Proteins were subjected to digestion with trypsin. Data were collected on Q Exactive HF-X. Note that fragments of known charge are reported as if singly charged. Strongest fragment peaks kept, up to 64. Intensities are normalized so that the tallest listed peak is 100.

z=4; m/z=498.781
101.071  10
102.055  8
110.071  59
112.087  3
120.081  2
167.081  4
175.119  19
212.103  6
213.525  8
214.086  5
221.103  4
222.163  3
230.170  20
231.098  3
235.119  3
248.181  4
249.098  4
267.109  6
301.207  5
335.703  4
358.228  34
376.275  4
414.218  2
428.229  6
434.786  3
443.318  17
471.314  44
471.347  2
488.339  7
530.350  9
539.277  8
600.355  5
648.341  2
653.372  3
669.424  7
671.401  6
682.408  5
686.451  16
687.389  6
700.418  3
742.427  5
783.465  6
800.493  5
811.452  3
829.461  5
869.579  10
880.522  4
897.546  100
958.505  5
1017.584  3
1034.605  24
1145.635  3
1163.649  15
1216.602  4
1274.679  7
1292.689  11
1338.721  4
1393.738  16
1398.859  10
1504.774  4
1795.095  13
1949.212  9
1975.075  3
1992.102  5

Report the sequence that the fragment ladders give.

The precursor is at m/z 498.781, its charge is 4+, and its neutral mass is 1991.095 Da.

From a start of water plus a proton (19.018), the y ions read from the C-terminal end:
y1 175.119: +156.101 = R
y(n) 686.451: +511.332 = an open gap
y(n) 800.493: +114.042 = N
y(n) 897.546: +97.053 = P
y(n) 1034.605: +137.059 = H
y(n) 1163.649: +129.044 = E
y(n) 1292.689: +129.040 = E
y(n) 1393.738: +101.049 = T
Intact peptide (MH+) less the final y ion: 598.36 = an open gap

The b ladder begins at 1.007 (a proton) and is read from the N-terminus:
b1 301.207: +300.200 = A with the terminal +229.16
b2 358.228: +57.021 = G
b3 471.314: +113.086 = L/I
b5 700.418: +229.104 = perhaps Q + T (order unknown)
b6 829.461: +129.043 = E
b7 958.505: +129.044 = E

Across the two ladders, b 471.314 to the complement of y 1393.738: 128.06 = Q

What the steps support is [TMT6plex]-AGLQTEEHPN[511.332]R; they leave the rest open. Mass does not tell L from I, so L stands for either.

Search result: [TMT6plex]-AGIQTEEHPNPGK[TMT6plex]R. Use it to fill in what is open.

- PGK[TMT6plex]: calculated 511.332, observed 511.332
Peptide mass: 1991.095 Da (calculated).

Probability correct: 0.99
Annotated peaks: 101.07 = immonium Q, 102.06 = immonium E, 110.07 = immonium H, 112.09 = immonium R-NH3, 175.12 = y1, 212.10 = int(PN), 230.17 = tag ion, 231.10 = int(TE), 235.12 = int(HP), 249.10 = int(EH-H2O), 267.11 = int(EH), 301.21 = b1, 358.23 = b2, 443.32 = a3, 471.31 = b3, 539.28 = b8-H2O²⁺, 669.42 = y4-NH3, 682.41 = b5-H2O, 686.45 = y4, 700.42 = b5, 783.47 = y5-NH3, 800.49 = y5, 811.45 = b6-H2O, 829.46 = b6, 880.52 = y6-NH3, 897.55 = y6, 958.51 = b7, 1017.58 = y7-NH3, 1034.61 = y7, 1145.64 = y8-H2O, 1163.65 = y8, 1274.68 = y9-H2O, 1292.69 = y9, 1393.74 = y10, 1504.77 = y11-NH3, 1992.10 = precursor